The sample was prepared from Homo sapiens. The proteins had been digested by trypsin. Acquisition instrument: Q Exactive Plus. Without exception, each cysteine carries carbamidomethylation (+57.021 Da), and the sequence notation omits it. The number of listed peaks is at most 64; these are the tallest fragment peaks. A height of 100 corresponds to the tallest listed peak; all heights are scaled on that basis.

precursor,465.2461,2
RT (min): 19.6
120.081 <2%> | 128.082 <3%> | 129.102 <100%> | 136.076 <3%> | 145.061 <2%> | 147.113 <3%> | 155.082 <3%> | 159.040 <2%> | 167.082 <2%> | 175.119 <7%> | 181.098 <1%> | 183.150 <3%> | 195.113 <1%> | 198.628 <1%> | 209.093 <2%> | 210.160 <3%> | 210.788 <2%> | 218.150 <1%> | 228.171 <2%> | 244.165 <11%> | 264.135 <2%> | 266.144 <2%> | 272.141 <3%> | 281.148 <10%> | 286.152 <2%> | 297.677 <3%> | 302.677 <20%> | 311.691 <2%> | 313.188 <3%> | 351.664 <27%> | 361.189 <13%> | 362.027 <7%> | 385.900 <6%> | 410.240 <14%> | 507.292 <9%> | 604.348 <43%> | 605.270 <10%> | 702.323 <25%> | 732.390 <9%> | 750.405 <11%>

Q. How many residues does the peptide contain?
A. Number of residues: 8.

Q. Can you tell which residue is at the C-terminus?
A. The residue is lysine (K).

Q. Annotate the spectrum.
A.
- 129.102: y1-H2O
- 147.113: y1
- 195.113: int(PP)
- 210.160: b2-H2O
- 228.171: b2
- 244.165: y2
- 302.677: y6-H3PO4++
- 313.188: y3-H3PO4
- 351.664: y6++
- 410.240: y4-H3PO4
- 507.292: y5-H3PO4
- 604.348: y6-H3PO4
- 605.270: y5
- 702.323: y6

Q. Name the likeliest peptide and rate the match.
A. KVPPPS[Phospho]PK
Certainty: 0.99